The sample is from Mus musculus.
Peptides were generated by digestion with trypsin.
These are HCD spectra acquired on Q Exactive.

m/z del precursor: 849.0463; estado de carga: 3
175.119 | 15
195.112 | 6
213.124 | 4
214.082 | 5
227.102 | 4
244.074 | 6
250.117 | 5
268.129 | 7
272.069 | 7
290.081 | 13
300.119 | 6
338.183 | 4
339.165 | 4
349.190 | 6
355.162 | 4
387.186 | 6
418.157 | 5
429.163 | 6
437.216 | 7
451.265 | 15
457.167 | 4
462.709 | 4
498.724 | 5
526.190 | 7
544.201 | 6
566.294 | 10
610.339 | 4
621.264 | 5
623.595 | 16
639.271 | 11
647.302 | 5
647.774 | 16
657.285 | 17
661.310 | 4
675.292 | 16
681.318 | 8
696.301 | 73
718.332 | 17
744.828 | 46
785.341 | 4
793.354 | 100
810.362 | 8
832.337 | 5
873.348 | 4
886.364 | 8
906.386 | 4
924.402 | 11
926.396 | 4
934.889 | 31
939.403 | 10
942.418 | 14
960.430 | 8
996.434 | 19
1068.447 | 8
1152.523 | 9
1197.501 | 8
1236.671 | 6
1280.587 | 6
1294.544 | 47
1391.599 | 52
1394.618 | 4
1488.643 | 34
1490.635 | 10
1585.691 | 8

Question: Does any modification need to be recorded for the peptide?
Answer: No, nothing to report.

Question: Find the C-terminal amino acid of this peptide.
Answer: Arginine, written R.

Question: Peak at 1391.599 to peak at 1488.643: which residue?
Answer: Taking the difference yields 97.044, in agreement with proline (P), residue mass 97.053.

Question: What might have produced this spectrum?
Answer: SSGADGSLPSTPPPPEEEEDDLYR
ID confidence: 99%
Competing matches: none close

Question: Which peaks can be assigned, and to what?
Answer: 175.119 = y1 +R | 338.183 = y2 +Y | 451.265 = y3 +L | 566.294 = y4 +D | 681.318 = y5 +D | 810.362 = y6 +E | 939.403 = y7 +E | 1068.447 = y8 +E | 1197.501 = y9 +E | 1294.544 = y10 +P | 647.774 = y10++ | 1391.599 = y11 +P | 696.301 = y11++ | 1488.643 = y12 +P | 744.828 = y12++ | 1585.691 = y13 +P | 793.354 = y13++ | 418.157 = b5 | 675.292 = b8 +GSL | 960.430 = b11 +PST | 214.082 = b3-H2O | 457.167 = b6-H2O | 544.201 = b7-H2O | 657.285 = b8-H2O | 942.418 = b11-H2O | 647.302 = a8 | 195.112 = internal PP | 227.102 = internal PE

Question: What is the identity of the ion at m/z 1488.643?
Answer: You are looking at y12 at m/z 1488.643, which corresponds to the last 12 residues (PPPEEEEDDLYR), charge 1+.

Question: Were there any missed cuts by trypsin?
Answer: None.

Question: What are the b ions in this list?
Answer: b5, b8 and b11.

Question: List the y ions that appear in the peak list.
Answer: y1, y2, y3, y4, y5, y6, y7, y8, y9, y10, y11, y12 and y13.